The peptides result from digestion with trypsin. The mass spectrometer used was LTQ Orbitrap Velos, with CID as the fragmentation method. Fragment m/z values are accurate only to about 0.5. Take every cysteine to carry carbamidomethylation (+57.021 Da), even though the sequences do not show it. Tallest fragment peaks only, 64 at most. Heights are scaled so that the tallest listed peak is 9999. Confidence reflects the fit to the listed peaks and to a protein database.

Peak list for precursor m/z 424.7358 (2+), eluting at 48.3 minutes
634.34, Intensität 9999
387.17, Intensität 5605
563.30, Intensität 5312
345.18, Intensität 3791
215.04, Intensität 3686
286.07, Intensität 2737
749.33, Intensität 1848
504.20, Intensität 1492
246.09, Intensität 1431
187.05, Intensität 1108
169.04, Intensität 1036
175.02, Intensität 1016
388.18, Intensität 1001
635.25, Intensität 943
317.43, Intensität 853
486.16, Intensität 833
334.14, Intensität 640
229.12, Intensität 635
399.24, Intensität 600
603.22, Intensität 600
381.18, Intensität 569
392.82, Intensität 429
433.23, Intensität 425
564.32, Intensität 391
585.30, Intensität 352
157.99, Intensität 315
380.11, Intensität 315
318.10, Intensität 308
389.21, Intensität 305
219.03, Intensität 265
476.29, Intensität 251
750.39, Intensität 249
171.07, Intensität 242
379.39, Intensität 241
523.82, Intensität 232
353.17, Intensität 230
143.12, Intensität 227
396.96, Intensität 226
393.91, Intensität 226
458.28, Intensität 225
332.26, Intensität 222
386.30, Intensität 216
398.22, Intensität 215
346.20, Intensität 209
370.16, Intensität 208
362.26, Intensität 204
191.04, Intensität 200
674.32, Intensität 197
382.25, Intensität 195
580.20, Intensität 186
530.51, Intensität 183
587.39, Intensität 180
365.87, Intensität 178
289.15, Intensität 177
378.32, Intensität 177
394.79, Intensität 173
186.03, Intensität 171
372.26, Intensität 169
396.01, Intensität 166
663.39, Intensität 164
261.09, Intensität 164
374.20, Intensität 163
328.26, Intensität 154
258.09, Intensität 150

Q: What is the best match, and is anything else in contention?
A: VDAFAVAR
Conf.: very high

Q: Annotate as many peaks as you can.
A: 175.02 is y1, 246.09 is y2, 345.18 is y3, 563.30 is y5, 634.34 is y6, 749.33 is y7, 215.04 is b2, 286.07 is b3, 433.23 is b4, 504.20 is b5, 603.22 is b6, 674.32 is b7, 157.99 is y1-NH3, 229.12 is y2-NH3, 398.22 is y4-H2O, 399.24 is y4-NH3, 486.16 is b5-H2O, 585.30 is b6-H2O, 187.05 is a2, 564.32 is y5 iso1, 635.25 is y6 iso1, 750.39 is y7 iso1